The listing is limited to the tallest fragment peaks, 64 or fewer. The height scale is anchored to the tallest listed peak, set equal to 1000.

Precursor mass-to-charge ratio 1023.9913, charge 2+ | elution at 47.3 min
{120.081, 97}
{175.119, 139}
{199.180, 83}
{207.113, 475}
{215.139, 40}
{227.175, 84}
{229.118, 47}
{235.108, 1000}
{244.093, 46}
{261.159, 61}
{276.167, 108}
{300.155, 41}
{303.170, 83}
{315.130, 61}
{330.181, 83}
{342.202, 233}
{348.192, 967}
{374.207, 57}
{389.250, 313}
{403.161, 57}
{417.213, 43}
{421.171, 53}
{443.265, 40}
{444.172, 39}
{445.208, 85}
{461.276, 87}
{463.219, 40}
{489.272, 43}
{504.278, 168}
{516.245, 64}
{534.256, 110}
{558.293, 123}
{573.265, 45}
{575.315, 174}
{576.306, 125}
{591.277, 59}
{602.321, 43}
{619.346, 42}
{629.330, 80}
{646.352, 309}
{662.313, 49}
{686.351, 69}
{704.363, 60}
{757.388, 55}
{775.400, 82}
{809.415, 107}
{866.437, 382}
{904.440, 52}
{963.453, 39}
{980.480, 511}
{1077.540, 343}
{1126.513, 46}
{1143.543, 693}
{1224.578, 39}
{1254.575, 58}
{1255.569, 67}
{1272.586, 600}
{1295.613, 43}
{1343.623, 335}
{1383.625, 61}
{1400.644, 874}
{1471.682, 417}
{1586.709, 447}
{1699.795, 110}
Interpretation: SFLLDAGAEYNGYAADLTR
Assignment confidence: 0.99
Could also be: n/a
Elemental formula: C91H135N23O31
Theoretical neutral mass: 2045.9694 Da
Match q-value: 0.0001
Fragment assignments:
{120.081, 97} "immonium F"
{175.119, 139} "y1"
{199.180, 83} "int(LL-CO)"
{207.113, 475} "a2"
{215.139, 40} "int(LT)"
{227.175, 84} "int(LL)"
{229.118, 47} "int(LD)"
{235.108, 1000} "b2"
{244.093, 46} "int(DAG)"
{261.159, 61} "int(FL)"
{276.167, 108} "y2"
{300.155, 41} "int(LDA)"
{303.170, 83} "none"
{315.130, 61} "int(DAGA)"
{330.181, 83} "b3-H2O"
{342.202, 233} "int(LLD)"
{348.192, 967} "b3"
{374.207, 57} "none"
{389.250, 313} "y3"
{403.161, 57} "none"
{417.213, 43} "none"
{421.171, 53} "int(GAEY)"
{443.265, 40} "b4-H2O"
{444.172, 39} "none"
{445.208, 85} "none"
{461.276, 87} "b4"
{463.219, 40} "none"
{489.272, 43} "int(FLLD)"
{504.278, 168} "y4"
{516.245, 64} "none"
{534.256, 110} "none"
{558.293, 123} "b5-H2O"
{573.265, 45} "none"
{575.315, 174} "y5"
{576.306, 125} "b5"
{591.277, 59} "none"
{602.321, 43} "none"
{619.346, 42} "none"
{629.330, 80} "b6-H2O"
{646.352, 309} "y6"
{662.313, 49} "none"
{686.351, 69} "b7-H2O"
{704.363, 60} "b7"
{757.388, 55} "b8-H2O"
{775.400, 82} "b8"
{809.415, 107} "y7"
{866.437, 382} "y8"
{904.440, 52} "b9"
{963.453, 39} "y9-NH3"
{980.480, 511} "y9"
{1077.540, 343} "none"
{1126.513, 46} "y10-NH3"
{1143.543, 693} "y10"
{1224.578, 39} "none"
{1254.575, 58} "y11-H2O"
{1255.569, 67} "y11-NH3"
{1272.586, 600} "y11"
{1295.613, 43} "none"
{1343.623, 335} "y12"
{1383.625, 61} "b13-H2O"
{1400.644, 874} "y13"
{1471.682, 417} "y14"
{1586.709, 447} "y15"
{1699.795, 110} "y16"

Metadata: Protein cleavage by trypsin. The fragmentation method was HCD, and the measurements were made on Orbitrap Exploris 480.